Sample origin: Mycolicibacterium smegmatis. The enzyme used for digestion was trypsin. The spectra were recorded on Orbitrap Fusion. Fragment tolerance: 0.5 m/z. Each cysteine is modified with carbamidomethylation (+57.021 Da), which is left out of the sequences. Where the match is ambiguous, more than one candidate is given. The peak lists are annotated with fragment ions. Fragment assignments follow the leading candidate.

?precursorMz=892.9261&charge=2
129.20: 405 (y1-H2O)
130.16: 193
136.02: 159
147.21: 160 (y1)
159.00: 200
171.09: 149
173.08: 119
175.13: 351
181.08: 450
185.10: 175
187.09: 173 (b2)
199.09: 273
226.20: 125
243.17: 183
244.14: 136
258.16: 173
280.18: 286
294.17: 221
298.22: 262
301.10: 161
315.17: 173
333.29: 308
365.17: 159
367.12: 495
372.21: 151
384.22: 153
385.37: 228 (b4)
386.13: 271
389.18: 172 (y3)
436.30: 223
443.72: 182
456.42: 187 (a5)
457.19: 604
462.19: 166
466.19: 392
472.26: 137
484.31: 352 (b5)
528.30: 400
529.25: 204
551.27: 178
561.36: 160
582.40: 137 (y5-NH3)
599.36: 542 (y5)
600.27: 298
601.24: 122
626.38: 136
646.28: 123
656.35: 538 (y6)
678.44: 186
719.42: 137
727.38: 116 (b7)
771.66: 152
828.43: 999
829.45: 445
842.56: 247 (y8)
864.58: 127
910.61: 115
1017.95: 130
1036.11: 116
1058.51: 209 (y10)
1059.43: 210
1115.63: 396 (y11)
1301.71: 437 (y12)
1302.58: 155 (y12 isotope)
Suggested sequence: ADPTVWGSEADGPLNQK, probability 99%
Chemical formula: C77H117N21O28; Error: -0.0 ppm; Explained intensity: 28%; Bond coverage: 10 of 16; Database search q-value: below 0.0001; Source protein: Ectoine hydroxylase (MSMEI_3808, I7GAT4); Protein positions: 34-50; Protein's organism: Mycolicibacterium smegmatis; Measured neutral mass: 1783.838 Da; Residues whose order the peaks leave open: A1-D2, P3-T4, S8-E9, A10-D11, P13-L14, N15-Q16